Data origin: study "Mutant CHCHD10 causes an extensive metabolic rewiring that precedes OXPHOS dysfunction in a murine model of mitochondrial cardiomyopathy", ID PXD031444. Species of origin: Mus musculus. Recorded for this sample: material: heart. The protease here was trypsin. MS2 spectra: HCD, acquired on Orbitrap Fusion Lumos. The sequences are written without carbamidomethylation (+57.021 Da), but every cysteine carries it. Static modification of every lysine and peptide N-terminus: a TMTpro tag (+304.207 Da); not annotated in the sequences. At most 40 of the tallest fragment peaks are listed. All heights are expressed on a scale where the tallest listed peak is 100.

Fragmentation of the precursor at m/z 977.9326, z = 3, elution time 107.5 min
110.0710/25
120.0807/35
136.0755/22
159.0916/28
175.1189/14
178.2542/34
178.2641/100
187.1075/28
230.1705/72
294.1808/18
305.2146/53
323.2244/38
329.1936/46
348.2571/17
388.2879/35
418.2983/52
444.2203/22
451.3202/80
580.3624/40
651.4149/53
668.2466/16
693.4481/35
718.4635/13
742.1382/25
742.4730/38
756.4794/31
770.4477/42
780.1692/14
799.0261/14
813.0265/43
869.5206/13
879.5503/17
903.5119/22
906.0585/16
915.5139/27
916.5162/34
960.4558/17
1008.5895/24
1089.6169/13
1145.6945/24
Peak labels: {"110.0710": "H immonium", "159.0916": "W immonium", "305.2146": "intact tag", "418.2983": "b1", "451.3202": "y1", "580.3624": "y2", "651.4149": "b6²⁺", "693.4481": "y3", "756.4794": "b8²⁺", "770.4477": "b4", "813.0265": "b9²⁺", "869.5206": "b5", "879.5503": "y5", "906.0585": "b10²⁺", "1008.5895": "y6"}
Peptide call: LNTHVKPLIWIESVIEK
How sure: secure
Mods: only the fixed ones
Formula: C119[13C]21H230N26[15N]6O34
Cleavages seen: 12 of 16
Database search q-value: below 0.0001
Source protein: AP-1 complex subunit mu-1 (Ap1m1, P35585)
Residues: 269-285
Precursor neutral mass: 2930.776 Da
Residues whose order the peaks leave open: N2-H4, P7-L8, S13-V14